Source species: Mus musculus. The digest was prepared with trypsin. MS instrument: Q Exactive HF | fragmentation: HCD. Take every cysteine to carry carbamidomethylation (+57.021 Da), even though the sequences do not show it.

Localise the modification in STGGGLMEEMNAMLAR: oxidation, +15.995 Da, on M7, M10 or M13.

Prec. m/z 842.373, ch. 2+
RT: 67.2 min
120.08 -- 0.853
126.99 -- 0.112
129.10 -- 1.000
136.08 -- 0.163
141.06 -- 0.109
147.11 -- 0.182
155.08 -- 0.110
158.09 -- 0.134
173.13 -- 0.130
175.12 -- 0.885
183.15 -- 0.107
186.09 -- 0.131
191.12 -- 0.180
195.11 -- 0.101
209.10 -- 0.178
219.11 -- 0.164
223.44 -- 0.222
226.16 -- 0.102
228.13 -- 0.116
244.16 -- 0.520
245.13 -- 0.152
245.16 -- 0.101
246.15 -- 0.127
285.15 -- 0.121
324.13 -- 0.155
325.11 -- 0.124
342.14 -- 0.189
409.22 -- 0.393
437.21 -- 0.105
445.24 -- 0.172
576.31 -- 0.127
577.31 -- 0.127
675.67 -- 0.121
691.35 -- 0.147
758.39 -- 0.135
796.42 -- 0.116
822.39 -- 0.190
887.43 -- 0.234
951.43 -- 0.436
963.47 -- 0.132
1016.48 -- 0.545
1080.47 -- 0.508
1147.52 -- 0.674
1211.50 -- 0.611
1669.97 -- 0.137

y5 at 577.31 and y6 at 691.35: consistent with M13, not with M10. Judged by y7 at 822.39, y8 at 951.43 and y9 at 1080.47, the fit is to M13 and not to M7. The modification is assigned to M13: STGGGLMEEMNAM[Oxidation]LAR.

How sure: confident, 99%
Ions assigned: 175.12 = y1 | 246.15 = y2 | 577.31 = y5 | 691.35 = y6 | 822.39 = y7 | 951.43 = y8 | 1080.47 = y9 | 1211.50 = y10 | 158.09 = y1-NH3 | 758.39 = y7-CH4SO | 887.43 = y8-CH4SO | 1016.48 = y9-CH4SO | 1147.52 = y10-CH4SO | 342.14 = b5-H2O | 228.13 = GGL internal | 285.15 = GGGL internal